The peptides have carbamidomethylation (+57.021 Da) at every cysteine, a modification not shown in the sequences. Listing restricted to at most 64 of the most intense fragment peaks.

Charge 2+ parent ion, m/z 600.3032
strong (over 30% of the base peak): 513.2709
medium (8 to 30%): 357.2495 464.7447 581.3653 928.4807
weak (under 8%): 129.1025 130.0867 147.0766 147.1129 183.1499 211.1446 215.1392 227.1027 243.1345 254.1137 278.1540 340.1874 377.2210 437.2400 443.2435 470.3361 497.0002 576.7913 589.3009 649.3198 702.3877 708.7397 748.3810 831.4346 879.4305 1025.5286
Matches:
1) SSPPELPDVMK - very strong
Matched intensity: 81%; Backbone bonds with an ion: 8 of 10; Species: Homo sapiens; Observed mass: 1198.592 Da; Stretches of unproven order: P7-D8
Matched peaks:
129.1025 y1-H2O
130.0867 y1-NH3
147.0766 a2
147.1129 y1
183.1499 int LP-CO
211.1446 int LP
215.1392 int EL-CO
227.1027 int PE
243.1345 int EL
254.1137 b3-H2O
278.1540 y2
340.1874 int PEL
377.2210 y3
437.2400 int PPEL
464.7447 y8^2
513.2709 y9^2
589.3009 y5
649.3198 int PPELPD
702.3877 y6
831.4346 y7
928.4807 y8
1025.5286 y9

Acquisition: Sample from Homo sapiens. Fragmentation by HCD.